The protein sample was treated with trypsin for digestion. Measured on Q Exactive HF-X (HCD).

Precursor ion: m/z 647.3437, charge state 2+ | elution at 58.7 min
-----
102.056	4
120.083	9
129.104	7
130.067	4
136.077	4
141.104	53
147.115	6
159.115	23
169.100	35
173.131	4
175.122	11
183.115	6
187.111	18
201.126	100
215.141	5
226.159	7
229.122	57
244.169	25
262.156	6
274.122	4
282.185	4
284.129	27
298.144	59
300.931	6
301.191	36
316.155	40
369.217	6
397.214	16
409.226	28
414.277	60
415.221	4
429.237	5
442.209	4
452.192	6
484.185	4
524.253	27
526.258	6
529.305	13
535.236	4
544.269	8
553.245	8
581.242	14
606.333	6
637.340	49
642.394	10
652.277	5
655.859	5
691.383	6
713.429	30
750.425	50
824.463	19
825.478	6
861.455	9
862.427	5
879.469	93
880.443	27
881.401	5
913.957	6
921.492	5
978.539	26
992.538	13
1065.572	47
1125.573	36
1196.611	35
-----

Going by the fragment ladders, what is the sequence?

In neutral form, the 2+ precursor at m/z 647.3437 has a mass of 1292.673 Da.

y series, C-terminal residue first, counted from water plus a proton (19.018):
y1 175.122: +156.104 = R
y2 262.156: +87.034 = S
y3 409.226: +147.070 = F
y4 524.253: +115.027 = D
y5 637.340: +113.087 = L/I
y6 750.425: +113.085 = L/I
y7 879.469: +129.044 = E
y8 978.539: +99.070 = V
y9 1065.572: +87.033 = S
What remains between the final y ion and the whole peptide (MH+)? 228.11 = a gap that may be D + L/I, or E + V, or M + P (this step gives no order)

b series (read from the N-terminus; start 1.007, a proton):
b2 229.122: +228.115 = a gap that may be D + L/I, or E + V (this step gives no order)
b3 316.155: +87.033 = S
b4 415.221: +99.066 = V
b5 544.269: +129.048 = E

That gives <gap 228.115>SVELLDFSR; these steps do not settle the rest. I and L are not distinguished.

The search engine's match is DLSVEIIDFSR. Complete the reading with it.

- DL: calculated 228.111, observed 228.115
Total: 1292.661 Da calculated, 1292.673 Da from the precursor.

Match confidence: high
Fragment ions: 102.06 is immonium E, 120.08 is immonium F, 159.12 is int SV-28, 169.10 is int SV-18, 175.12 is y1, 187.11 is int SV, 201.13 is a2, 229.12 is b2, 262.16 is y2, 298.14 is b3-18, 316.16 is b3, 397.21 is b4-18, 409.23 is y3, 415.22 is b4, 524.25 is y4, 526.26 is b5-18, 544.27 is b5, 637.34 is y5, 750.43 is y6, 861.46 is y7-18, 879.47 is y7, 978.54 is y8, 1065.57 is y9